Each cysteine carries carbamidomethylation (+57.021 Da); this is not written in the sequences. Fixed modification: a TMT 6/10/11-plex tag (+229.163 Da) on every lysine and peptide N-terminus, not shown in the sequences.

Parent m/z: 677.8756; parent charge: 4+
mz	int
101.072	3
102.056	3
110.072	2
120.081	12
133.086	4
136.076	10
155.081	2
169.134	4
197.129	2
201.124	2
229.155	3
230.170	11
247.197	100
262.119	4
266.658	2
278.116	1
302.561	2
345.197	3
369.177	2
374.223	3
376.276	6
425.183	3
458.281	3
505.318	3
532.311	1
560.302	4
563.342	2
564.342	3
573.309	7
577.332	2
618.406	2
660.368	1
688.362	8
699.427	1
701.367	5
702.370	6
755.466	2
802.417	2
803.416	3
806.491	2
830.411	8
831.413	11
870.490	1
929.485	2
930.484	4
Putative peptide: GSWQPVGDLLIDSLQDHLEK 0.90
Mods: only the fixed ones; Backbone bonds with an ion: 8 of 19; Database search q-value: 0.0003; Source protein: Dystrophin (Dmd, P11531); Precursor neutral mass: 2707.473 Da; Order not fixed by the main ion series: G1-S2, P5-Q15
Peak annotations: 101.072 (immonium Q); 102.056 (immonium E); 110.072 (immonium H); 230.170 (intact tag); 374.223 (b2+); 376.276 (y1+); 505.318 (y2+); 532.311 (a3+); 560.302 (b3+); 618.406 (y3+); 660.368 (a4+); 688.362 (b4+); 755.466 (y4+); 870.490 (y5+)

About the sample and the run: The sample was obtained from Mus musculus. Sample details: material: skeletal muscle. The protein sample was treated with trypsin for digestion. Acquisition was done on Q Exactive HF.